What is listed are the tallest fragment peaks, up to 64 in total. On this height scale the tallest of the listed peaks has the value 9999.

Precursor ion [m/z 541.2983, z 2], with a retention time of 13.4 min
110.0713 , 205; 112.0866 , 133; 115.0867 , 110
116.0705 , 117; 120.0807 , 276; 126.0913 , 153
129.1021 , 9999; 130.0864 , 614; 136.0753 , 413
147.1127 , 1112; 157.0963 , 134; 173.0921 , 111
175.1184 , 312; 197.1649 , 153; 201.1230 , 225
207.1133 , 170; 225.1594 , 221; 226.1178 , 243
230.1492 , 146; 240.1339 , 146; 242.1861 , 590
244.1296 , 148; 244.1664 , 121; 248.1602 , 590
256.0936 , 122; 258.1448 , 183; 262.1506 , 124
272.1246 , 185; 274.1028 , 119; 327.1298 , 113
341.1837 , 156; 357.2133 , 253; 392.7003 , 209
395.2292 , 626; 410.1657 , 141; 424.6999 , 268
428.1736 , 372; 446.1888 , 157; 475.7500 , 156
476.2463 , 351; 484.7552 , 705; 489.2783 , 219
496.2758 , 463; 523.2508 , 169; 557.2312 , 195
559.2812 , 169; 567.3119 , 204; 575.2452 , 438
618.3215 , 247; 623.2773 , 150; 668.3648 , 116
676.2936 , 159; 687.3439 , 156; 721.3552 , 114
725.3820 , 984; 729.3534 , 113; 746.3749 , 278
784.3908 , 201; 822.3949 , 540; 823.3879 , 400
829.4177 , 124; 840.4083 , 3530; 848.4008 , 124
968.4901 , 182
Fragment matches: 120.0807 = immonium F | 129.1021 = y1-18 | 130.0864 = y1-17 | 147.1127 = y1 | 173.0921 = internal-TA | 225.1594 = b2-17 | 230.1492 = y2-18 | 242.1861 = b2 | 244.1296 = internal-KN[Deamidated] | 248.1602 = y2 | 256.0936 = internal-N[Deamidated]GT-18 | 258.1448 = b5^2 | 274.1028 = internal-N[Deamidated]GT | 357.2133 = b3 | 395.2292 = y3 | 475.7500 = y9-18^2 | 476.2463 = y9-17^2 | 484.7552 = y9^2 | 496.2758 = y4 | 567.3119 = y5 | 668.3648 = y6 | 725.3820 = y7 | 822.3949 = y8-18 | 823.3879 = y8-17 | 840.4083 = y8
Proposed peptide: LKN[Deamidated]GTATFTK
Certainty: near certain, 99%
Mods: deamidation on N3; Monoisotopic mass: 1080.5815 Da; Precursor error: +0.5 ppm; Intensity explained: 75%; Bonds covered: 9 of 9; Observed mass: 1080.582 Da

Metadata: Digestion: trypsin. These are HCD spectra acquired on Q Exactive.